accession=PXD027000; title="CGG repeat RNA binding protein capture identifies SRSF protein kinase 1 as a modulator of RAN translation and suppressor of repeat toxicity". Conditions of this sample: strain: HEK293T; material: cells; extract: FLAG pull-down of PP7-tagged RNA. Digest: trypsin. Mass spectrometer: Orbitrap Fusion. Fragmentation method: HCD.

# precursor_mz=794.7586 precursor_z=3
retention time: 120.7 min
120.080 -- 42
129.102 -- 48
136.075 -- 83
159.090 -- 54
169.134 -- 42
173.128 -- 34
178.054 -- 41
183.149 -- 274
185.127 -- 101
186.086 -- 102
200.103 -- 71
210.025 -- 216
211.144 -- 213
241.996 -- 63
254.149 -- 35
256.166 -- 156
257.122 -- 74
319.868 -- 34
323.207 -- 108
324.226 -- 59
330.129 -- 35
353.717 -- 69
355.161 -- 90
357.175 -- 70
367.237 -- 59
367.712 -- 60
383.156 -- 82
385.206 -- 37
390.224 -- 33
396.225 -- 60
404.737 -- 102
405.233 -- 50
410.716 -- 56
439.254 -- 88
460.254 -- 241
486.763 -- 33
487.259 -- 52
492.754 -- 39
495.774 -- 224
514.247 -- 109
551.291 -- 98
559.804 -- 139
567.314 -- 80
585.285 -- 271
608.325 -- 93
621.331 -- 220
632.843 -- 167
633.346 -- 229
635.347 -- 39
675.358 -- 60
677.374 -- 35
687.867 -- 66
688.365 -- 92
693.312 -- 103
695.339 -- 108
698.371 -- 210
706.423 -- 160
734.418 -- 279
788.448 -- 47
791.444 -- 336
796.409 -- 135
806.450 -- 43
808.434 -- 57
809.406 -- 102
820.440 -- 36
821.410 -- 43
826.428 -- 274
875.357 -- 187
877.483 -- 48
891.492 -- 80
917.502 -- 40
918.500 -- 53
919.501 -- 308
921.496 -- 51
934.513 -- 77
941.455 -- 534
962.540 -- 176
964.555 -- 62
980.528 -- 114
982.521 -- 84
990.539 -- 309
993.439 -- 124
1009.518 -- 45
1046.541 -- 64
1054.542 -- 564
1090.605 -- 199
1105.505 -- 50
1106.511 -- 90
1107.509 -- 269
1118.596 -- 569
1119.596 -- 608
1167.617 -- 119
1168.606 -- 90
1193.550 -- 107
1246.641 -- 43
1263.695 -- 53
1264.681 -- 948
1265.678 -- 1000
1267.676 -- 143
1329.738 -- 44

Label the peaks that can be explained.
y1+ at 185.127, y2+ at 256.166, y3+ at 385.206, y4+ at 514.247, y5+ at 585.285, y6+ at 698.371, y7+ at 826.428, y8+ at 941.455, y9+ at 1054.542, y10+ at 1167.617, y11+ at 1264.681, y11++ at 632.843, y14++ at 796.409, b3+ at 323.207, b5++ at 254.149, b6+ at 621.331, b7+ at 734.418, b7++ at 367.712, b8+ at 791.444, b8++ at 396.225, b9+ at 919.501, b9++ at 460.254, b10+ at 990.539, b10++ at 495.774, b11+ at 1118.596, b11++ at 559.804, b12++ at 608.325, y7-H2O+ at 808.434, y7-NH3+ at 809.406, y12-H2O++ at 687.867, y12-NH3++ at 688.365, b10-H2O++ at 486.763, b10-NH3++ at 487.259, b11-NH3++ at 551.291, a2+ at 129.102, a7+ at 706.423, a10+ at 962.540, a11+ at 1090.605, int. PI-CO at 183.149, int. GQ at 186.086, int. QA at 200.103, int. PI at 211.144, int. PII at 324.226, int. AEE at 330.129, int. IDQ at 357.175, int. PIID at 439.254, int. PIIDQ at 567.314, y11++ M+1 at 633.346, b11+ M+1 at 1119.596, y11+ M+1 at 1265.678

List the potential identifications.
{"VGR(+10.01)PSNIGQAQPIIDQLAEEAR(+10.01)": "near certain"}

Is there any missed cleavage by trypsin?
Count: 0.